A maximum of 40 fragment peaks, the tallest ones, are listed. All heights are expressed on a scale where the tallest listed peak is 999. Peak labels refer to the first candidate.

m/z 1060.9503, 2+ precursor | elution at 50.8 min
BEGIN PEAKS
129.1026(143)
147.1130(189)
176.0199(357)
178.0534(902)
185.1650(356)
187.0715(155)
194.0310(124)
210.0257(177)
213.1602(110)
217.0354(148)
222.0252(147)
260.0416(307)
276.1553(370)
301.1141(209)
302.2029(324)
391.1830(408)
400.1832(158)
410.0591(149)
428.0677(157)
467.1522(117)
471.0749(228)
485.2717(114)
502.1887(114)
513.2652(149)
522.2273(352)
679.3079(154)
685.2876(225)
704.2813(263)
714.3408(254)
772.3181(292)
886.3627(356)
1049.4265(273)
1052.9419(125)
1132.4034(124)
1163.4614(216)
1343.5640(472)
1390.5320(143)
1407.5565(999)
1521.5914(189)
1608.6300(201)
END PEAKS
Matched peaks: {"y1 +K": 147.1130, "y2 +E": 276.1553, "y3 +D": 391.1830, "y4 +M": 522.2273, "y5 +Y": 685.2876, "y6 +S": 772.3181, "y7 +N": 886.3627, "y8 +Y": 1049.4265, "y9 +N": 1163.4614, "y11 +PM(+15.99)": 1407.5565, "y11++": 704.2813, "y12 +N": 1521.5914, "y13 +S": 1608.6300, "b2 +LV": 213.1602, "b6": 513.2652, "b8 +SN": 714.3408, "y1-H2O": 129.1026, "y11-CH4SO": 1343.5640, "y11-NH3": 1390.5320, "a2": 185.1650, "a6": 485.2717, "int(GE)": 187.0715, "int(GGGE)": 301.1141}
Top hit: LVGGGESNPM(+15.99)NYNSYMDEK (prob. 99%)
PTMs: oxidation on M10; Chemical formula: C88H133N23O34S2; Theoretical neutral mass: 2119.8827 Da; Mass error: +1.6 ppm; Share of listed intensity explained: 63%; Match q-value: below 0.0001; From protein: Friend leukemia integration 1 transcription factor (FLI1, Q01543); Residues: 91-109; Neutral mass: 2119.886 Da; Order not fixed by the main ion series: L1-V2, G3-E6, P9-M10

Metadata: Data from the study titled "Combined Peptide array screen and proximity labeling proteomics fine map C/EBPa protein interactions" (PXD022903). Sample source (organism): Homo sapiens. The sample: strain: NB4; material: cells; extract: neutravidin pulldown of biotinylated proteins; method: BioID, label-free DDA, Q Exactive HF-X. Proteins were cut into peptides with trypsin. Fragmentation was done with HCD.